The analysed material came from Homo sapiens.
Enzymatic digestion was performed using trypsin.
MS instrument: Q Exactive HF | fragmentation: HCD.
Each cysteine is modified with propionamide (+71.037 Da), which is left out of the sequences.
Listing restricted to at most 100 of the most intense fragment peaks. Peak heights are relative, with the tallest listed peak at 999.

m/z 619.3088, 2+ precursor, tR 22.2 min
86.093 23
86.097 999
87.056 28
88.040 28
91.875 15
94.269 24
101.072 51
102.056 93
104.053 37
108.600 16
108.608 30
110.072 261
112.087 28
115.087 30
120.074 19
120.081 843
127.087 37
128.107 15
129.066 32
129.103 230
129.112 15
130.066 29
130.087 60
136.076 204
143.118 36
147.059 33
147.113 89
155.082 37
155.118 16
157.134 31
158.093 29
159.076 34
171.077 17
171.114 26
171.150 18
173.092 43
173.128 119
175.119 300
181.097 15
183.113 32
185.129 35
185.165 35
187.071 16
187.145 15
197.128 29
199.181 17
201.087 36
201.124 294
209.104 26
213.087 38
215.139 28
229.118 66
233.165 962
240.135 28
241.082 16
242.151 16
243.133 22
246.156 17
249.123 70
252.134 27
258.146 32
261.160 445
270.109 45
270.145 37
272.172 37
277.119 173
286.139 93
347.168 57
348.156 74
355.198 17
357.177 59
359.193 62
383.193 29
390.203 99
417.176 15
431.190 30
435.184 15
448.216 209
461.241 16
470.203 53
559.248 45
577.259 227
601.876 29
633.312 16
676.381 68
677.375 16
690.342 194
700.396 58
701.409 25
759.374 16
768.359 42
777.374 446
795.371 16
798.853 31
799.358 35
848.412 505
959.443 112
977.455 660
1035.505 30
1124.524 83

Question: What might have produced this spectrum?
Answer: LFEASIETGDR, probability 99%

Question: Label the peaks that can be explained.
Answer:
86.097 immonium L/I
88.040 immonium D
102.056 immonium E
112.087 immonium R-NH3
120.081 immonium F
129.112 immonium R
158.093 y_1-NH3
159.076 internal AS
173.092 internal EA-CO
173.128 internal SI-CO
175.119 y_1
183.113 internal SI-H2O
201.087 internal EA
201.124 internal SI
215.139 internal IE-CO
233.165 a_2
243.133 internal IE
249.123 internal FE-CO
261.160 b_2
277.119 internal FE
347.168 y_3
348.156 internal FEA
390.203 b_3
431.190 y_4-NH3
448.216 y_4
461.241 b_4
559.248 y_5-H2O
577.259 y_5
690.342 y_6
777.374 y_7
848.412 y_8
959.443 y_9-H2O
977.455 y_9
1124.524 y_10